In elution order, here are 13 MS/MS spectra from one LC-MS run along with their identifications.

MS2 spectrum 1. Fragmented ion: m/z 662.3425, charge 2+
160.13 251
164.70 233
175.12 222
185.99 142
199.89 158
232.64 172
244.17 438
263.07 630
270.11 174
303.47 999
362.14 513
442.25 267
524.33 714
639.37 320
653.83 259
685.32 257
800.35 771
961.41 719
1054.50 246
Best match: LRGDGADDHVLR
ID confidence: 90%
Peak assignments: 175.12 [y1], 442.25 [b4], 524.33 [y4], 639.37 [y5], 653.83 [p-17(2+)], 685.32 [b7], 800.35 [b8], 1054.50 [y10]

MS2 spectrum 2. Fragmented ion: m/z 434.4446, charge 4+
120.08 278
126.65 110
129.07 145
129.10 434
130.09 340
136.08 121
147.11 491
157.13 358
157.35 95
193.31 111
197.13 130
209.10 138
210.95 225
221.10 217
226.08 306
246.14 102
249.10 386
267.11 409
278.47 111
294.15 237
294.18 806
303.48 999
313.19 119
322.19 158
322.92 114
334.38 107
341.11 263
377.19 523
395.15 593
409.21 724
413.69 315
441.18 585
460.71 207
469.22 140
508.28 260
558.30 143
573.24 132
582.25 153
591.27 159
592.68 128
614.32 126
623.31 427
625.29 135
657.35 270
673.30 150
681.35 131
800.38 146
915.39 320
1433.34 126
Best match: EHSTFAHAGQDLM[Oxidation]M[Oxidation]K
ID confidence: 90%
Peak assignments: 120.08 [imm(F)], 129.10 [y1-18], 130.09 [y1-17], 147.11 [y1], 249.10 [b2-18], 267.11 [b2], 294.15 [y2], 441.18 [y3], 460.71 [b9-18(2+)], 582.25 [b11-18(2+)], 673.30 [b6]

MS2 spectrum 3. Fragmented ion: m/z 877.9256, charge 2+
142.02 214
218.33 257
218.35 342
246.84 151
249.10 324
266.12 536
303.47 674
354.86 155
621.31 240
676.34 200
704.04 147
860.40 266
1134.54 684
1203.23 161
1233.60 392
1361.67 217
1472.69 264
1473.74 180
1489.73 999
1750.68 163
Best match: HQQQVSLEEAQNTSR
ID confidence: 90%
Peak assignments: 249.10 [b2-17], 266.12 [b2], 621.31 [b5], 676.34 [y6], 1134.54 [y10], 1233.60 [y11], 1361.67 [y12], 1472.69 [y13-17], 1489.73 [y13]

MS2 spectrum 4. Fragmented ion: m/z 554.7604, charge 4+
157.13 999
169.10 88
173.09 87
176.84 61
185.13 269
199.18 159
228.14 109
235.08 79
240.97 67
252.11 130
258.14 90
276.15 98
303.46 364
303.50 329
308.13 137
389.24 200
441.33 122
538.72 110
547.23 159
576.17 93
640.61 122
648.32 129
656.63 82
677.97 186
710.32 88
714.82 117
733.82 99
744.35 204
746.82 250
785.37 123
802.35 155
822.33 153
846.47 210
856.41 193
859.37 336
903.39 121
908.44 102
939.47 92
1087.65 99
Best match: ALLNNSHYYHM[Oxidation]AHSGDLEK
ID confidence: 90%
Peak assignments: 157.13 [a2], 185.13 [b2], 258.14 [y2-18], 276.15 [y2], 389.24 [y3], 648.32 [y6], 677.97 [y17(3+)], 733.82 [y12(2+)], 785.37 [y7], 802.35 [y13(2+)], 856.41 [y8]

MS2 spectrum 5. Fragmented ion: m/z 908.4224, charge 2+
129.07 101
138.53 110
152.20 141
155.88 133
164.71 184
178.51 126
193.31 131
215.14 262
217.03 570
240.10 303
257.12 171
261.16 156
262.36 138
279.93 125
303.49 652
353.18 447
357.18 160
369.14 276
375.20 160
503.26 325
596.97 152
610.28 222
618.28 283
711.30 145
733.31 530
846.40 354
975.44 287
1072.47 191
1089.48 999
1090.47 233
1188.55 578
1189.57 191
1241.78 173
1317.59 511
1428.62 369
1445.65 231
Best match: EIQQEVNEIDDQNNK
ID confidence: 99%
Peak assignments: 215.14 [a2], 257.12 [QQ internal], 261.16 [y2], 353.18 [b3-18], 357.18 [QEV internal], 375.20 [y3], 503.26 [y4], 610.28 [b5-18], 618.28 [y5], 733.31 [y6], 846.40 [y7], 975.44 [y8], 1072.47 [y9-17], 1089.48 [y9], 1188.55 [y10], 1317.59 [y11], 1428.62 [y12-17], 1445.65 [y12]

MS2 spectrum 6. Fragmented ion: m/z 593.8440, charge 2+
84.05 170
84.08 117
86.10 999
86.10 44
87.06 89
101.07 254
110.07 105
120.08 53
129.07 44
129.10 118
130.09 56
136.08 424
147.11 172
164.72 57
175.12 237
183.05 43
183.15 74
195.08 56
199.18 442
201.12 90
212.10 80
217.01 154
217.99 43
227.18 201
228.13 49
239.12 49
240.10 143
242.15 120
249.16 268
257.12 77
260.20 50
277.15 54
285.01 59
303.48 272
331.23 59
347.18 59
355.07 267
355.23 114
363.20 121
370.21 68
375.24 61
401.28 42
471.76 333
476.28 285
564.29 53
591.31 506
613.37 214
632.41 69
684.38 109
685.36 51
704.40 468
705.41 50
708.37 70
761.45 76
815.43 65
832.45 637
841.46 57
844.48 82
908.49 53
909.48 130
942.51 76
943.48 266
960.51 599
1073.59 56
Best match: LLQAQFPELK
ID confidence: 95%
Peak assignments: 84.05 [imm(E-18)], 84.08 [imm(K-17)], 86.10 [imm(L/I)], 101.07 [imm(Q)], 120.08 [imm(F)], 129.10 [y1-18], 130.09 [y1-17], 147.11 [y1], 199.18 [a2], 227.18 [b2], 242.15 [LQ internal], 260.20 [y2], 355.23 [b3], 471.76 [y8-18(2+)], 684.38 [b6-17], 815.43 [y7-17], 832.45 [y7], 909.48 [b8-18], 942.51 [y8-18], 943.48 [y8-17], 960.51 [y8], 1073.59 [y9]

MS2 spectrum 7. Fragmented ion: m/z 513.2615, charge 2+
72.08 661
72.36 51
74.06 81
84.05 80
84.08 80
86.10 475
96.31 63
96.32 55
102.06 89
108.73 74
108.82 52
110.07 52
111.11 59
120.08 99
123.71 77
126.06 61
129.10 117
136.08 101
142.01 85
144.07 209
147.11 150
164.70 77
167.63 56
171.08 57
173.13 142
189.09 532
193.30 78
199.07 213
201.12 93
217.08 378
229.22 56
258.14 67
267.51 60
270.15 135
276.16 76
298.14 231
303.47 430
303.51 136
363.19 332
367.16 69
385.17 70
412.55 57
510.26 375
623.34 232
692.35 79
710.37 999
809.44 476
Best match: DTVSLFSEK
ID confidence: 99%
Peak assignments: 72.08 [imm(V)], 74.06 [imm(T)], 84.05 [imm(E-18)], 84.08 [imm(K-17)], 86.10 [imm(L/I)], 102.06 [imm(E)], 120.08 [imm(F)], 129.10 [y1-18], 147.11 [y1], 173.13 [TV-28 internal], 189.09 [a2], 199.07 [b2-18], 201.12 [TV internal], 217.08 [b2], 258.14 [y2-18], 276.16 [y2], 298.14 [b3-18], 363.19 [y3], 385.17 [b4-18], 510.26 [y4], 623.34 [y5], 710.37 [y6], 809.44 [y7]

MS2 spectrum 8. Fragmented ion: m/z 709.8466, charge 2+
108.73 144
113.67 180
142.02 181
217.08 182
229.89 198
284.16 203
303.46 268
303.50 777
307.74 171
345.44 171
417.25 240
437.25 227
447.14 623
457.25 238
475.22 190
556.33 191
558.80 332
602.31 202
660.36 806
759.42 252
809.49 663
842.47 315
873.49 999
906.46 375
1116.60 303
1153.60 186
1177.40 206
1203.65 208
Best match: DTDDVPM[Oxidation]VLVGNK
ID confidence: 90%
Peak assignments: 217.08 [b2], 417.25 [y4], 437.25 [y8(2+)], 447.14 [b4], 457.25 [PM[Oxidation]VL internal], 809.49 [y8-64], 873.49 [y8]

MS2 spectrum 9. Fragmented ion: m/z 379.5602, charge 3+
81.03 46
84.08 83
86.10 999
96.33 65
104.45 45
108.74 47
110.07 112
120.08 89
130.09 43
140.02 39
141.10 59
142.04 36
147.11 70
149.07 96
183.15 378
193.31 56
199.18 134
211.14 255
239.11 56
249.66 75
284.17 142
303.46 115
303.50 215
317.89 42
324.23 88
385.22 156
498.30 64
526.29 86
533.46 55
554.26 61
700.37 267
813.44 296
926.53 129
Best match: IPLLSDLTHK
ID confidence: 99%
Peak assignments: 84.08 [imm(K-17)], 86.10 [imm(L/I)], 110.07 [imm(H)], 130.09 [y1-17], 147.11 [y1], 183.15 [a2], 211.14 [b2], 239.11 [TH internal], 249.66 [y4(2+)], 284.17 [y2], 324.23 [b3], 385.22 [y3], 498.30 [y4], 526.29 [PLLSD internal], 813.44 [y7], 926.53 [y8]

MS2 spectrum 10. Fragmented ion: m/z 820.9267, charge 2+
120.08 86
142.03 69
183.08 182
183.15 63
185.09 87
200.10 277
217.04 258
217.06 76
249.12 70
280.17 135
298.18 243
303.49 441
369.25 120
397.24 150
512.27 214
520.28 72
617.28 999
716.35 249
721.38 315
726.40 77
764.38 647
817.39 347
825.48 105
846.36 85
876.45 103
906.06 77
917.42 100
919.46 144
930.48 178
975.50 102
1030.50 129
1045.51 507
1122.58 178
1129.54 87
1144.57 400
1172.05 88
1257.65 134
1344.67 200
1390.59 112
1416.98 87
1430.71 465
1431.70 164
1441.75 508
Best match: AQPSLVDITVPDEEK
ID confidence: 99%
Peak assignments: 183.08 [b2-17], 185.09 [PS internal], 200.10 [b2], 280.17 [PSL-18 internal], 298.18 [PSL internal], 397.24 [PSLV internal], 512.27 [PSLVD internal], 617.28 [y5], 716.35 [y6], 721.38 [y13(2+)], 817.39 [y7], 930.48 [y8], 1045.51 [y9], 1144.57 [y10], 1257.65 [y11], 1344.67 [y12], 1441.75 [y13]

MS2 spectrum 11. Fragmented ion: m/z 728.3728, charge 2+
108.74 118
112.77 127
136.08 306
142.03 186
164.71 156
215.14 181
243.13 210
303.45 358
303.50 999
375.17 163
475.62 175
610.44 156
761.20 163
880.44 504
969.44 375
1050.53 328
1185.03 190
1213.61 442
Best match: LEYGIDTFELQK
ID confidence: 90%
Peak assignments: 136.08 [imm(Y)], 215.14 [a2], 243.13 [b2], 880.44 [y7], 1050.53 [y9], 1213.61 [y10]

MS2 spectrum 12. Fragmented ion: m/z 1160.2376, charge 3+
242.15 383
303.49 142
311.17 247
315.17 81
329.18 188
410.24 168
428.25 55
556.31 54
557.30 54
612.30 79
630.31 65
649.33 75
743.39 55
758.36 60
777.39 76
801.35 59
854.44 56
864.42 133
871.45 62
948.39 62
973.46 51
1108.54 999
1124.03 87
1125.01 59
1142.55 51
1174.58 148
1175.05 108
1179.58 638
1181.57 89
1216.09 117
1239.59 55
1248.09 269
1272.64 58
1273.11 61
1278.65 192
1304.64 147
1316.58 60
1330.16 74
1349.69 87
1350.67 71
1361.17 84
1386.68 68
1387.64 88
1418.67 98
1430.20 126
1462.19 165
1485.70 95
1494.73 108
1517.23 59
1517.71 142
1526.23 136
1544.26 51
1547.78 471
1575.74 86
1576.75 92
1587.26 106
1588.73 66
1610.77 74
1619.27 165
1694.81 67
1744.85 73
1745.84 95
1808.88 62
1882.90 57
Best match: LQSVQSDLIFTAETHNM[Oxidation]PTAVAPFSGATTGTGGR
ID confidence: 99%
Peak assignments: 242.15 [b2], 311.17 [b3-18], 315.17 [QSV internal], 329.18 [b3], 410.24 [b4-18], 428.25 [b4], 556.31 [b5], 649.33 [y7], 758.36 [b7], 777.39 [y9], 854.44 [b8-17], 864.42 [y10], 871.45 [b8], 973.46 [y20(2+)], 1108.54 [y12], 1124.03 [y23(2+)], 1179.58 [y13], 1216.09 [y25-64(2+)], 1239.59 [y25-17(2+)], 1248.09 [y25(2+)], 1278.65 [y14], 1304.64 [y26(2+)], 1349.69 [y15], 1361.17 [y27(2+)], 1386.68 [y28-64(2+)], 1418.67 [y28(2+)], 1430.20 [y29-64(2+)], 1462.19 [y29(2+)], 1517.23 [y30-18(2+)], 1517.71 [y30-17(2+)], 1526.23 [y30(2+)], 1547.78 [y17], 1575.74 [y31(2+)], 1587.26 [b31-17(2+)], 1610.77 [y32-17(2+)], 1619.27 [y32(2+)], 1694.81 [y18], 1808.88 [y19]

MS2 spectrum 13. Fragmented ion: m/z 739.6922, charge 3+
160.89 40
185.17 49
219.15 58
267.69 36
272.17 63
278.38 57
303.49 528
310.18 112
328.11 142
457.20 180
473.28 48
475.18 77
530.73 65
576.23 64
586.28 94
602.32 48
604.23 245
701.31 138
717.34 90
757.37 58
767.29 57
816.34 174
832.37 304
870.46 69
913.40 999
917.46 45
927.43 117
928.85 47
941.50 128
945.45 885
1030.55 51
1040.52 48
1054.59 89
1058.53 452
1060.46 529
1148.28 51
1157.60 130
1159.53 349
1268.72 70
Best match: TSGKVEDDLIVFPDDFEYK
ID confidence: 99%
Peak assignments: 310.18 [y2], 328.11 [PDD internal], 457.20 [y7(2+)], 473.28 [b5], 475.18 [FPDD internal], 530.73 [y8(2+)], 586.28 [y4], 602.32 [b6], 604.23 [PDDFE internal], 701.31 [y5], 717.34 [b7], 767.29 [PDDFEY internal], 816.34 [y6], 832.37 [b8], 913.40 [y7], 917.46 [a9], 927.43 [b9-18], 945.45 [b9], 1030.55 [a10], 1040.52 [b10-18], 1058.53 [b10], 1060.46 [y8], 1157.60 [b11], 1159.53 [y9]

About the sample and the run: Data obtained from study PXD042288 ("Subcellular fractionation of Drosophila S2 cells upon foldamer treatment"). organism=Drosophila melanogaster. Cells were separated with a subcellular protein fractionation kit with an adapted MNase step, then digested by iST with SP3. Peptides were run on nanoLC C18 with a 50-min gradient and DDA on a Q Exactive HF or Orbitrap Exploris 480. Recorded for this sample: material: cultured cells; medium: Schneider's Drosophila medium; time: 48 h. Protease used: trypsin. Instrument and fragmentation method: Q Exactive HF, HCD.